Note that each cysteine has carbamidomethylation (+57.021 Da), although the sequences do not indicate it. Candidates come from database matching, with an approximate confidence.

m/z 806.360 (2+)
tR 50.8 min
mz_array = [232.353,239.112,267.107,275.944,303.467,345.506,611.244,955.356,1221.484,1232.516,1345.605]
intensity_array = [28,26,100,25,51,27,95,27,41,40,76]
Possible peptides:
1. HEIEGHEMEEIMK 0.90
Modifications: none
Chemical formula: C67H106N18O24S2
Backbone bonds with an ion: 3 of 12
Taxon: Bacillus atrophaeus
Measured neutral mass: 1610.705 Da
Fragment assignments:
* 239.112 = a2
* 267.107 = b2
* 611.244 = b10 2+
* 1221.484 = b10
* 1232.516 = y10
* 1345.605 = y11

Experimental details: The material is from Bacillus atrophaeus ATCC 9372. Recorded for this sample: strain: ATCC 9372; material: spores; extract: SDS-PAGE single band, trypsin digest. Enzyme used for proteolysis: trypsin. Measurements were performed with Q Exactive HF as the instrument.